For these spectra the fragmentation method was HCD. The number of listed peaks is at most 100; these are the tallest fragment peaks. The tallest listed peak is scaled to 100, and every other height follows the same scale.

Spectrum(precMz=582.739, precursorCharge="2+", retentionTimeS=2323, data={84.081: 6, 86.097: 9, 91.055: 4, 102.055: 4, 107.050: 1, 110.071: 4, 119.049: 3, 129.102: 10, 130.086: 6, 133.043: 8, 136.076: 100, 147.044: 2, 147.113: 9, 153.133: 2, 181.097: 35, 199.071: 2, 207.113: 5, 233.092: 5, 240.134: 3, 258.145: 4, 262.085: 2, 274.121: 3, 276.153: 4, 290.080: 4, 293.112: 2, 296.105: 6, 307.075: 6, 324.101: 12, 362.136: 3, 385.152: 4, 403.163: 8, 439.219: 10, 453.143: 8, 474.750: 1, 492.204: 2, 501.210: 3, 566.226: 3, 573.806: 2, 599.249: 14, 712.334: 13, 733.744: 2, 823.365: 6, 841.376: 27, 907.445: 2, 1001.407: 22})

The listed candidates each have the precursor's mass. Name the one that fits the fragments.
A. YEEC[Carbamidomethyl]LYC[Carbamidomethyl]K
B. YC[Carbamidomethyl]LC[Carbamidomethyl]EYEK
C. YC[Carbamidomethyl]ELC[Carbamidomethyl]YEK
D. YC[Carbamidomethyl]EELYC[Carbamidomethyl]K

C, which is YC[Carbamidomethyl]ELC[Carbamidomethyl]YEK.

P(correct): 0.99
Fragment assignments: y1 +K = 147.11; y2 +E = 276.15; y3 +Y = 439.22; y4 +C[Carbamidomethyl] = 599.25; y5 +L = 712.33; y6 +E = 841.38; y7 +C[Carbamidomethyl] = 1001.41; y7^2 = 501.21; b2 +YC[Carbamidomethyl] = 324.10; b3 +E = 453.14; b4 +L = 566.23; y1-18 = 129.10; y1-17 = 130.09; y2-18 = 258.15; y6-18 = 823.37; y7-18^2 = 492.20; a2 = 296.11; int. C[Carbamidomethyl]E-28 = 262.09; int. LC[Carbamidomethyl] = 274.12; int. C[Carbamidomethyl]E = 290.08; int. YE = 293.11; int. C[Carbamidomethyl]EL-18 = 385.15; int. C[Carbamidomethyl]EL = 403.16; immonium K-17 = 84.08; immonium L/I = 86.10; immonium E = 102.06; immonium C(cam) = 133.04; immonium Y = 136.08